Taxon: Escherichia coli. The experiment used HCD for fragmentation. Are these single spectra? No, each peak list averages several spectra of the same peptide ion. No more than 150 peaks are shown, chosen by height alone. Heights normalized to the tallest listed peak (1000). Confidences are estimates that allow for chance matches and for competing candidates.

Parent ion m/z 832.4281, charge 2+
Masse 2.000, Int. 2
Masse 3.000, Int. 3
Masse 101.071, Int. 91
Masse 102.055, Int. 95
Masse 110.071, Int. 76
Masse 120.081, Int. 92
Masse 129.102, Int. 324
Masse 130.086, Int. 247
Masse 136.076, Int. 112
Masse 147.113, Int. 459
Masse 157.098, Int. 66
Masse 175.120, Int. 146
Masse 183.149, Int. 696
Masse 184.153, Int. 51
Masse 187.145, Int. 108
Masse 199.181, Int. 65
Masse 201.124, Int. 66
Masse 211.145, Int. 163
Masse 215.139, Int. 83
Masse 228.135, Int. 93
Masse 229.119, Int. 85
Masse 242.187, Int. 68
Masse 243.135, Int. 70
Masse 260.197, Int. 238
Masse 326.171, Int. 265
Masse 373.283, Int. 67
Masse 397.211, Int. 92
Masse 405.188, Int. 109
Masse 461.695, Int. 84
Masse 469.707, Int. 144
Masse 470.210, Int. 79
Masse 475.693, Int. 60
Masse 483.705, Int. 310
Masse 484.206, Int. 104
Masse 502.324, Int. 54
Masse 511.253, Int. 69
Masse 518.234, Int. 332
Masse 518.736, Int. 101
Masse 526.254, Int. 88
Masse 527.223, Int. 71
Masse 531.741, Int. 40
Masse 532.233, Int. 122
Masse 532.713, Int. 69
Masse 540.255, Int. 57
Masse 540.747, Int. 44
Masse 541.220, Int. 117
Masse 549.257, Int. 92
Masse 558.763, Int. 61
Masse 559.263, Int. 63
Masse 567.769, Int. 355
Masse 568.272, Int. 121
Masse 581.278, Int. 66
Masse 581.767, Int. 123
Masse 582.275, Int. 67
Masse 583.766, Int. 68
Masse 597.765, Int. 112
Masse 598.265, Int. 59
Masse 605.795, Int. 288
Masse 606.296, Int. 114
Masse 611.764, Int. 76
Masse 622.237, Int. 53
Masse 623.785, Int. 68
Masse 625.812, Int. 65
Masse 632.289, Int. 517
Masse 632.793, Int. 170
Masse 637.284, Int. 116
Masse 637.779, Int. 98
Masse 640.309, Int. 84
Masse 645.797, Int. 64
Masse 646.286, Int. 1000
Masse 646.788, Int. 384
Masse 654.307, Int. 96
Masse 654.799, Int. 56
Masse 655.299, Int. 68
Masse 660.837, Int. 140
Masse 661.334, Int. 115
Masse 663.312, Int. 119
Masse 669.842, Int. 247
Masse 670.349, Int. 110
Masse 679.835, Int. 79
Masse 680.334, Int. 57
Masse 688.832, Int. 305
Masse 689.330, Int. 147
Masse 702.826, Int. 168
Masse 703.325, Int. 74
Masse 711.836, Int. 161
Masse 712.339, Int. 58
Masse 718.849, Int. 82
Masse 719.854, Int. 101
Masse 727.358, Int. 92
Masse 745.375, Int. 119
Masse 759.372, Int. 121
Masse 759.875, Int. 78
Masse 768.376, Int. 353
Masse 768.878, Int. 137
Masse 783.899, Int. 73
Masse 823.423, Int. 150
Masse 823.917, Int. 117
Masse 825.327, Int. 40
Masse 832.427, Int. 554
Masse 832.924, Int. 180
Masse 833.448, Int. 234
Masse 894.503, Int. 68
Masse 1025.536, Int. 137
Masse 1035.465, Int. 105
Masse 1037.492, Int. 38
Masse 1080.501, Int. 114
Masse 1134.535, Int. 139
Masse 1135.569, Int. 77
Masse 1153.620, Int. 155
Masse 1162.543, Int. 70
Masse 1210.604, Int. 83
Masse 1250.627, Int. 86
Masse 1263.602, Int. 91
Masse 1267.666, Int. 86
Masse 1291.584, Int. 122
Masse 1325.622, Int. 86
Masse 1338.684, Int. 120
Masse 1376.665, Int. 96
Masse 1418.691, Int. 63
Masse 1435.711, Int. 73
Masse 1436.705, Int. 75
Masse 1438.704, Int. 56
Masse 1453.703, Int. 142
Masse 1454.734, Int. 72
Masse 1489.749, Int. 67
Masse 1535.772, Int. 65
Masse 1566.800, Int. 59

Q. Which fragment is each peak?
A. y1 (147.11), y2 (260.20), y3 (373.28), y8 (894.50), y10 (1153.62), y11 (1267.67), y12 (1338.68), y12²⁺ (669.84), y13 (1453.70), y13²⁺ (727.36), y14 (1566.80), y14²⁺ (783.90), b2 (211.15), b3 (326.17), b4 (397.21), b5 (511.25), b10 (1025.54), b12 (1291.58), y1-H2O (129.10), y1-NH3 (130.09), y2-H2O (242.19), y10-H2O (1135.57), y11-NH3 (1250.63), y11-NH3²⁺ (625.81), y12-H2O²⁺ (660.84), y13-H2O (1435.71), y13-NH3 (1436.71), y13-NH3²⁺ (718.85), a2 (183.15), parent-H2O²⁺ (823.42), parent²⁺ (832.43), immonium Q (101.07), a2 13C (184.15), y12-H2O²⁺ 13C (661.33), y12²⁺ 13C (670.35), parent-H2O²⁺ 13C (823.92), parent²⁺ 13C (832.92)

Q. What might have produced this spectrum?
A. PLDANQMAALVELLK and a potassium ion in place of a proton (+37.956 Da), position not fixed by the fragments (confidence 99%)

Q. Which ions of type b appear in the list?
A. b2, b3, b4, b5, b10 and b12.

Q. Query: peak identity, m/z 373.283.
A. For m/z 373.283, the assignment is y3: the last 3 residues (LLK), charge 1+.

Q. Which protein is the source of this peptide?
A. Aconitate hydratase B (acnB, P36683), residues 21 to 35.